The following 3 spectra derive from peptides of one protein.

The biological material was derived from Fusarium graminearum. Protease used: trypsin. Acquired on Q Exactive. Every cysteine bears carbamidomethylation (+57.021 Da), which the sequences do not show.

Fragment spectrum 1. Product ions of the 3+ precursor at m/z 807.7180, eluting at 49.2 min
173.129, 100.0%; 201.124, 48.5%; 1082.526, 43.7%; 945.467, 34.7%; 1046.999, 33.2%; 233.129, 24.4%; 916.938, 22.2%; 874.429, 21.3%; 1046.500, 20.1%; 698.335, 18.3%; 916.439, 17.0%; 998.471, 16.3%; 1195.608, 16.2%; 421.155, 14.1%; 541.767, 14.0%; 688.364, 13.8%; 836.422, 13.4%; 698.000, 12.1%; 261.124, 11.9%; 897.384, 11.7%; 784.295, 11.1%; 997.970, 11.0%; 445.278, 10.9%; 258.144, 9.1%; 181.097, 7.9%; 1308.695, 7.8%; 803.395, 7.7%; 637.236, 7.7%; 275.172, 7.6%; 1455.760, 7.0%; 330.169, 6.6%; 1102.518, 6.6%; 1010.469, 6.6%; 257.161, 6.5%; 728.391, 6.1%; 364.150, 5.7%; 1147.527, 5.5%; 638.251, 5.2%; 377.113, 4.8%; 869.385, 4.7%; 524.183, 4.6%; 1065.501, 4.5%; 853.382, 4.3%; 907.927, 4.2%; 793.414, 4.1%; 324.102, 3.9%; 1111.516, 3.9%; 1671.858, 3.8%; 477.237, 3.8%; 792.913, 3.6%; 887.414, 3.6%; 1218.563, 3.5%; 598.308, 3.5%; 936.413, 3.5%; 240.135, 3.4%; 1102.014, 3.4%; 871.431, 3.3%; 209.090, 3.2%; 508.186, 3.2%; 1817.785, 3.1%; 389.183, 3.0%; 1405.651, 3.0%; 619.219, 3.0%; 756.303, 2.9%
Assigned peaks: y2 +QK (275.172), y4 +GL (445.278), y6 +NE (688.364), y7 +D (803.395), y8 +A (874.429), y9 +A (945.467), y10 +H (1082.526), y10(2+) (541.767), y11 +I (1195.608), y11(2+) (598.308), y12 +L (1308.695), y13 +F (1455.760), y13(2+) (728.391), y14(2+) +E (792.913), y15(2+) +S (836.422), y16(2+) +C (916.439), y17(2+) +Y (997.970), y18(2+) +P (1046.500), y18(3+) (698.000), b2 +SL (201.124), b3 +E (330.169), y2-H2O (257.161), y2-NH3 (258.144), y10-NH3 (1065.501), y16-NH3(2+) (907.927), y19-H2O(2+) (1102.014), a2 (173.129), internal PY-CO (233.129), internal PY (261.124), internal YC (324.102), internal SEF (364.150), internal CSE (377.113), internal PYC (421.155), internal SEFL (477.237), internal PYCS (508.186), internal CSEF (524.183), internal PYCSEF (784.295), y18(3+) M+1 (698.335), y14(2+) M+1 (793.414), y16(2+) M+1 (916.938), y17(2+) M+1 (998.471), y18(2+) M+1 (1046.999), y19-H2O(2+) M+1 (1102.518)
Best match: SLEPYCSEFLIHAADNEGLQK
How sure: very high, 99%
Lower-ranked matches: none

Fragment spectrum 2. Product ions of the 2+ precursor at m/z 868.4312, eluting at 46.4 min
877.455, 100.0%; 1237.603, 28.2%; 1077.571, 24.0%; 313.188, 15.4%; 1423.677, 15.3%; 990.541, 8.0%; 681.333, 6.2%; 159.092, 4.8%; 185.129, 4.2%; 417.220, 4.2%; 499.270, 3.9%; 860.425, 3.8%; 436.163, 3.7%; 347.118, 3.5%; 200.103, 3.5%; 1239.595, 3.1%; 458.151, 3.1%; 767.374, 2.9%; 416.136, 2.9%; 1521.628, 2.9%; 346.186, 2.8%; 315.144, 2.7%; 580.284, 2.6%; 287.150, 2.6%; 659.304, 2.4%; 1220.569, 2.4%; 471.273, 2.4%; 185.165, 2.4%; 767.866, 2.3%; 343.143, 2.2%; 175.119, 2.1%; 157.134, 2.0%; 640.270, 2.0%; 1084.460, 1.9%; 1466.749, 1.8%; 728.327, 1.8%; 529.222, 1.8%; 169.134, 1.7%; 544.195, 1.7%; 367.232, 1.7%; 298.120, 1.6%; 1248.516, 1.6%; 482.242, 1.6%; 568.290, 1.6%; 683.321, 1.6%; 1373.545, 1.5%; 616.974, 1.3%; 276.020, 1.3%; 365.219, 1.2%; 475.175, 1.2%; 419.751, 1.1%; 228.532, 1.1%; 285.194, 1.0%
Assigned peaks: y1 +R (175.119), y4 +GGG (346.186), y5 +A (417.220), y6 +Y (580.284), y7 +T (681.333), y9 +PV (877.455), y10 +I (990.541), y11 +S (1077.571), y12 +C (1237.603), y13 +W (1423.677), b2 +LA (185.129), b3 +Q (313.188), b4 +W (499.270), b5 +C (659.304), y9-NH3 (860.425), y12-NH3 (1220.569), y14-H2O(2+) (767.374), y14-NH3(2+) (767.866), b4-NH3 (482.242), b6-H2O (728.327), a2 (157.134), a3 (285.194), a4 (471.273), internal AQ (200.103), internal QW-CO (287.150), internal QW (315.144), internal WC (347.118), internal QWC (475.175), immonium W (159.092)
Best match: LAQWCSIPVTYAGGGR
How sure: very high, 99%
Lower-ranked matches: none

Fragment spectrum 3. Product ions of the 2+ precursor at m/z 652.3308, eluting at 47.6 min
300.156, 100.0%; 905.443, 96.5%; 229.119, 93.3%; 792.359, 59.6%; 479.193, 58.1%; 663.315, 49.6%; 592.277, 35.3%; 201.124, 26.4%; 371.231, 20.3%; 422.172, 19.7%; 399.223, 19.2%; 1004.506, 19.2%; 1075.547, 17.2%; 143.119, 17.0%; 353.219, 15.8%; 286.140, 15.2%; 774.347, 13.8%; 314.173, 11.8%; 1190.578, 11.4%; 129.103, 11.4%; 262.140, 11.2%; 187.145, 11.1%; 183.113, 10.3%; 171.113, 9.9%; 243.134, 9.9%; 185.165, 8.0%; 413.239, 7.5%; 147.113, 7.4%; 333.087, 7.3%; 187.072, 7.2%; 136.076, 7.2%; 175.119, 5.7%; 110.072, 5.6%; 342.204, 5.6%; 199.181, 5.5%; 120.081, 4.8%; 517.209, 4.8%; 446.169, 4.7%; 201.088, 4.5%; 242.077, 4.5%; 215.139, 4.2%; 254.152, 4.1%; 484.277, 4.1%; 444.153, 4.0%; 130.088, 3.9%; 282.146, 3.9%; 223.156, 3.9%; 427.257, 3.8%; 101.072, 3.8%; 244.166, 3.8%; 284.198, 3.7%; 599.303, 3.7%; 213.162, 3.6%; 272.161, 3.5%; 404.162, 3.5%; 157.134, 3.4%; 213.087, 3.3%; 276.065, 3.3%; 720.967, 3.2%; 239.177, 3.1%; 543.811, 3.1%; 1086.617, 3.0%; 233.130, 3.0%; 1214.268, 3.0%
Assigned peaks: y1 +K (147.113), y2 +D (262.140), y3 +C (422.172), y4 +G (479.193), y5 +L (592.277), y6 +A (663.315), y7 +E (792.359), y8 +L (905.443), y9 +V (1004.506), y10 +A (1075.547), y11 +D (1190.578), b2 +LD (229.119), b3 +A (300.156), b4 +V (399.223), y1-H2O (129.103), y1-NH3 (130.088), y3-H2O (404.162), y7-H2O (774.347), b3-H2O (282.146), a2 (201.124), a3 (272.161), a4 (371.231), internal AV-CO (143.119), internal AV (171.113), internal VL-CO (185.165), internal DA (187.072), internal EA (201.088), internal VL (213.162), internal LE-CO (215.139), internal LE (243.134), internal CD (276.065), internal AVL (284.198), internal DAV (286.140), internal LEA (314.173), internal GCD (333.087), internal VLE (342.204), internal AVLE (413.239), internal LEAL (427.257), internal LGCD (446.169)
Best match: LDAVLEALGCDK
How sure: very high, 99%
Lower-ranked matches: none

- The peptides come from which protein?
  1-(5-phosphoribosyl)-5-[(5-phosphoribosylamino)methylideneamino] imidazole-4-carboxamide isomerase (MDCFG202_LOCUS12309, A0A2H3HTY9, Gibberella zeae).

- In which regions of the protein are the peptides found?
  LDAVLEALGCDK (135-146), SLEPYCSEFLIHAADNEGLQK (185-205), LAQWCSIPVTYAGGGR (215-230).

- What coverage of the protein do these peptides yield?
  18%, that is 49 of 276 residues.